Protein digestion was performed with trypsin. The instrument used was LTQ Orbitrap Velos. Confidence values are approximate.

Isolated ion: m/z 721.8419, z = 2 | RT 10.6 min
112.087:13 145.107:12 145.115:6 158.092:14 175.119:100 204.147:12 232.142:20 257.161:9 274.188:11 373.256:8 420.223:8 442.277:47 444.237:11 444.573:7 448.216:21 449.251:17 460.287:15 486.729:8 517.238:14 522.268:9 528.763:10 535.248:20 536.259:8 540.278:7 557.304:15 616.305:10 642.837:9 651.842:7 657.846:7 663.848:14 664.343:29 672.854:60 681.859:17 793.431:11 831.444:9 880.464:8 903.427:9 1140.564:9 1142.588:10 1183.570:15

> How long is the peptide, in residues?
Peptide length = 11 residues.

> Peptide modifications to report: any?
Yes, specifically an iTRAQ 4-plex tag on the N-terminus and phosphorylation on S8.

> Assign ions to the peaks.
175.119 (y1), 672.854 (parent-H3PO4 2+), 442.277 (y4-H3PO4), 448.216 (b3), 232.142 (b1), 535.248 (b4), 449.251 (y8-H3PO4 2+), 557.304 (y5-H3PO4), 517.238 (b4-H2O), 158.092 (y1-NH3), 112.087 (imm R-NH3), 145.107 (whole tag), 204.147 (a1), 274.188 (y2), 903.427 (b7), 257.161 (y2-NH3), 486.729 (b8-H3PO4 2+), 536.259 (b9-H3PO4 2+), 373.256 (y3), 420.223 (a3)

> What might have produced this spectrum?
(itraq4)-SSESPRDS(ph)VVR
Conf.: confident, 99%

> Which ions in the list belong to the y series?
y1, y2 and y3.